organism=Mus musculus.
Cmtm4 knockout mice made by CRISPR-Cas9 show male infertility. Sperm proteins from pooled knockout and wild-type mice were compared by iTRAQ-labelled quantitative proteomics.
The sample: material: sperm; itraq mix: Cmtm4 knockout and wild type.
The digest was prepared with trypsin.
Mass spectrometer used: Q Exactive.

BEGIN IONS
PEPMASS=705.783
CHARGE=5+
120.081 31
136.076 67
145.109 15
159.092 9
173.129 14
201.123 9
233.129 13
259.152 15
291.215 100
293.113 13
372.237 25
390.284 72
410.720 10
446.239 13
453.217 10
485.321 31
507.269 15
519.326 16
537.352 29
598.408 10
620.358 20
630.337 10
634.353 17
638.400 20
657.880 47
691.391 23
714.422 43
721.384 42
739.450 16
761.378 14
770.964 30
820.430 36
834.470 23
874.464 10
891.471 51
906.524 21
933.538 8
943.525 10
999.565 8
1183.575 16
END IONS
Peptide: (itraq4)-NIILEEGK(itraq4)EILVGDVGQTVDDPYTTFVK(itraq4)
Match confidence: confident, 99%
Calculated mass: 3523.9027 Da
Intensity explained: 62%
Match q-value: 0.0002
Protein match: Cofilin-1 (Cfl1, P18760)
Organism: Mus musculus
Precursor neutral mass: 3523.879 Da
Residues whose order the peaks leave open: E5-E9, V12-D14, V15-D21, P22-Y23
Fragment assignments:
m/z 120.081: imm(F)
m/z 136.076: imm(Y)
m/z 145.109: cleaved tag
m/z 173.129: internal TV-28
m/z 201.123: internal TV
m/z 259.152: b1
m/z 291.215: y1
m/z 372.237: b2
m/z 390.284: y2
m/z 485.321: b3
m/z 537.352: y3
m/z 598.408: b4
m/z 638.400: y4
m/z 657.880: b9^2
m/z 714.422: b10^2
m/z 739.450: y5
m/z 770.964: b11^2
m/z 906.524: b14^2
m/z 999.565: y7